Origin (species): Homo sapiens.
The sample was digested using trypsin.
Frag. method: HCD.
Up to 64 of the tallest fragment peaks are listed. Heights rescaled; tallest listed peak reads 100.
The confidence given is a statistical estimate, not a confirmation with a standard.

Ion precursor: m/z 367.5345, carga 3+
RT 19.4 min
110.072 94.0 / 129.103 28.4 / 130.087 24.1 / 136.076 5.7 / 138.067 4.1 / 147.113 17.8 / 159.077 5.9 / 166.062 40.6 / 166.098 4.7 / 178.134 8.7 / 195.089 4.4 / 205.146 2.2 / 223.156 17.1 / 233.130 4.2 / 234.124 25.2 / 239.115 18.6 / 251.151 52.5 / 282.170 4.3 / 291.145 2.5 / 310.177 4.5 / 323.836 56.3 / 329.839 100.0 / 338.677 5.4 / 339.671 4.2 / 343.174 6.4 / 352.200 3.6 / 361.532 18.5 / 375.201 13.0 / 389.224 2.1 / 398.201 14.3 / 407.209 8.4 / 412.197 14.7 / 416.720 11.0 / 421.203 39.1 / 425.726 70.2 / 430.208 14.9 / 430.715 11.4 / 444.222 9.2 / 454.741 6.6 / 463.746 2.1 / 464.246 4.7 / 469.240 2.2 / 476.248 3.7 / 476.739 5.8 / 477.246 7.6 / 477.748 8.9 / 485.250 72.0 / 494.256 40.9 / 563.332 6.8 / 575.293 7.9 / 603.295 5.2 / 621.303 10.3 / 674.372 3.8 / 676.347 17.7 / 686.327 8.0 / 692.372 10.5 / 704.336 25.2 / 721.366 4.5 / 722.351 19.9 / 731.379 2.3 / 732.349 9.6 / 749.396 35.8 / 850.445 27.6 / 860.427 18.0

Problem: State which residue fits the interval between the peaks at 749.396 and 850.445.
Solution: Measured gap 101.049 versus residue mass 101.048: a match to threonine (T).

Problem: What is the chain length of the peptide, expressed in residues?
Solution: A total of 9 residues.

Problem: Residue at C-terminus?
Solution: Lysine, i.e. K.

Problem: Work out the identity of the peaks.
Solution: 329.839 (y8+++) | 110.072 (immonium H) | 485.250 (y8-H2O++) | 425.726 (y7++) | 251.151 (b2+) | 494.256 (y8++) | 749.396 (y6+) | 129.103 (y1-H2O+) | 850.445 (y7+) | 130.087 (y1-NH3+) | 239.115 (internal HT) | 361.532 (parent-H2O+++) | 147.113 (y1+) | 223.156 (a2+) | 375.201 (y6++) | 416.720 (y7-H2O++) | 692.372 (y5+) | 444.222 (internal TGER) | 477.748 (b8++) | 563.332 (y4+) | 343.174 (internal GER) | 159.077 (internal TG) | 136.076 (immonium Y) | 310.177 (y2+) | 282.170 (y4++) | 352.200 (b3+) | 731.379 (y6-H2O+)

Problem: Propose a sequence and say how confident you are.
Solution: IHTGERPYK 85%; alternatively LHTGERPYK 15%
The sequence fits with Ile and with Leu.